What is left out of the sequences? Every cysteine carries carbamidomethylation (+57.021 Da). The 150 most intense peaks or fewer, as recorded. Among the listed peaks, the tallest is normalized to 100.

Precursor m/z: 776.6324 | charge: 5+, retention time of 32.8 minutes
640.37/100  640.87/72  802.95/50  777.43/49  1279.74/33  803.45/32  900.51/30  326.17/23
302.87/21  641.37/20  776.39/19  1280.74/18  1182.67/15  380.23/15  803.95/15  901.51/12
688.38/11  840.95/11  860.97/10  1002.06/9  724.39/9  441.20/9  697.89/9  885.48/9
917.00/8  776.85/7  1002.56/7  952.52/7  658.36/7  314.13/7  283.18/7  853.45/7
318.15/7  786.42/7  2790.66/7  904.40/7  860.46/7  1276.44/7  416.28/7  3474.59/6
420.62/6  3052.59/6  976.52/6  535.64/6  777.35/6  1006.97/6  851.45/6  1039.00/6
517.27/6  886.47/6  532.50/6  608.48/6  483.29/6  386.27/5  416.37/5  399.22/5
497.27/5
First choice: VM[Oxidation]AINLAGVGKPSLPSEPVVALDPIDPPGKPEVISVTR
Conf.: probable
Alternative assignments: none
Modified residues: oxidation on M2
Formula: C174H292N44O53S
Precursor mass error: +0.7 ppm
Matched intensity: 70%
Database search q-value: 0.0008
Protein: Titin (Ttn, A2ASS6)
Residues: 22039-22076
Observed mass: 3878.126 Da
Order not fixed by the main ion series: V1-A3, I4-L6, A7-G8, G10-E17, P18-V19, P24-I25, P28-K30, P31-R38
Peaks accounted for: 900.51 (y8), 1182.67 (y11), 1279.74 (y12), 640.37 (y12++), 697.89 (y13++), 802.95 (y15++), 535.64 (y15+++), 860.46 (y16++), 917.00 (y17++), 952.52 (y18++), 1002.06 (y19++), 318.15 (b3), 658.36 (b6), 786.42 (b8), 885.48 (b9), 840.95 (b17++), 283.18 (int. GKP), 314.13 (int. PSE), 326.17 (int. EPV), 380.23 (int. PPGK), 399.22 (int. VALD), 441.20 (int. DPID), 640.87 (y12++ M+1), 641.37 (y12++ M+2), 803.45 (y15++ M+1), 803.95 (y15++ M+2), 860.97 (y16++ M+1), 901.51 (y8 M+1), 1002.56 (y19++ M+1), 1280.74 (y12 M+1)

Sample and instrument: The sample comes from Mus musculus. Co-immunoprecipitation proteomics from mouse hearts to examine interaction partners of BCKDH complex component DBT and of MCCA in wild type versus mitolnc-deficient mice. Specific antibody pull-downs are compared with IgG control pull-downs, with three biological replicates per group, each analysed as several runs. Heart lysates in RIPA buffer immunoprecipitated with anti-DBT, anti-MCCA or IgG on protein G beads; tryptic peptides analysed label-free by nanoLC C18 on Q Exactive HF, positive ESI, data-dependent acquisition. Experimental condition: genotype: wild type; treatment: anti-MCCA antibody pull-down. Protease used: trypsin. Acquired with HCD fragmentation.